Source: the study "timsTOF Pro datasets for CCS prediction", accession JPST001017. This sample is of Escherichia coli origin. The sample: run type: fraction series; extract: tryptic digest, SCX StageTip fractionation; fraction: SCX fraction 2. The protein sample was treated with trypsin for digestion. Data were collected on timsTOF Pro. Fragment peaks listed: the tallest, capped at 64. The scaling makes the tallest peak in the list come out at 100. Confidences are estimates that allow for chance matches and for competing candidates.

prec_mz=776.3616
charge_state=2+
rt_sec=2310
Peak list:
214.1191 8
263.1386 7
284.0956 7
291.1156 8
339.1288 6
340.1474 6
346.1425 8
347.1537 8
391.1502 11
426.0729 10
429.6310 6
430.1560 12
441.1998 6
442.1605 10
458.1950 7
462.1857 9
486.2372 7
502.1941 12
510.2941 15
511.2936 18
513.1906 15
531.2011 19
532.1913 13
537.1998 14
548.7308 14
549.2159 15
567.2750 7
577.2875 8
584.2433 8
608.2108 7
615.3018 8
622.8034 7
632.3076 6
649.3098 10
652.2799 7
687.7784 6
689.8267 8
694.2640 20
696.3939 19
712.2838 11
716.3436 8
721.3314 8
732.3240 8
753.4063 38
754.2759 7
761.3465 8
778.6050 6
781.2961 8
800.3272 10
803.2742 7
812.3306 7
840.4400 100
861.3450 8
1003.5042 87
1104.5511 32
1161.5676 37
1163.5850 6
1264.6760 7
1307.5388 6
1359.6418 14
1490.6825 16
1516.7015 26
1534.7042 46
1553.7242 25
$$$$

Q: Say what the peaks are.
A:
y4	510.2941
y6	696.3939
y7	753.4063
y8	840.4400
y9	1003.5042
y10	1104.5511
y11	1161.5676
b4	391.1502
b6	549.2159
b7	712.2838
y12-18^2+	622.8034
y13-18	1359.6418
b5-18	430.1560
b6-18	531.2011
b7-18	694.2640
b8-18	781.2961
internal VY	263.1386

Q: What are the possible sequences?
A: SSDTGTYSGSVYTVK [0.99]

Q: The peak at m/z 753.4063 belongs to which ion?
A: m/z 753.4063 represents y7, namely the last 7 residues (GSVYTVK), charge 1+.

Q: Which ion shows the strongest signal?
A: You are looking at y8 at m/z 840.4400, which corresponds to the last 8 residues (SGSVYTVK), charge 1+.

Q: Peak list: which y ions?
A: y4, y6, y7, y8, y9, y10 and y11.

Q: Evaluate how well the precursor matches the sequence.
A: theoretical_mz=776.3623; error=-0.9 ppm.